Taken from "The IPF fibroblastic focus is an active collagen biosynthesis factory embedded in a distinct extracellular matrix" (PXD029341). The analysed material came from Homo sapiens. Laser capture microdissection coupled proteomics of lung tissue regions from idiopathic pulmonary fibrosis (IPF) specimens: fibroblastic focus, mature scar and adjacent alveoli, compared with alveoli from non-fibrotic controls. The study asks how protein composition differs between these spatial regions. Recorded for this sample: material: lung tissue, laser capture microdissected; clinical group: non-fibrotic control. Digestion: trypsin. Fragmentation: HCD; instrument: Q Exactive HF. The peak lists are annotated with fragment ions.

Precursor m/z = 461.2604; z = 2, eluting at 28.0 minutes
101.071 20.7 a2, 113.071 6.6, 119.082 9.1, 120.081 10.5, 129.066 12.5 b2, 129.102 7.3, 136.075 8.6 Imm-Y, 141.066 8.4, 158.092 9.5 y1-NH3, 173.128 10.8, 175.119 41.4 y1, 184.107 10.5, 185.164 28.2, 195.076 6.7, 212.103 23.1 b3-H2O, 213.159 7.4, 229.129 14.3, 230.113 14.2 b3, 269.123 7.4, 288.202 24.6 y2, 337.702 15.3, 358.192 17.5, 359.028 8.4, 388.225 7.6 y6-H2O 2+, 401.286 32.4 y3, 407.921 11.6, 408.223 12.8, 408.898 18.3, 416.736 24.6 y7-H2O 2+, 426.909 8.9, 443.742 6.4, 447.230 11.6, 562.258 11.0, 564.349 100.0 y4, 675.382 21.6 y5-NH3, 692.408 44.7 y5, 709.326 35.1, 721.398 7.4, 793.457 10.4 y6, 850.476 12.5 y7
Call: AGTQYLLR
Conf.: secure
Mods: none; Molecular formula: C41H68N12O12; Precursor error: -1.9 ppm; Bonds covered: 7 of 7; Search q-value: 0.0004; Stretches of unproven order: none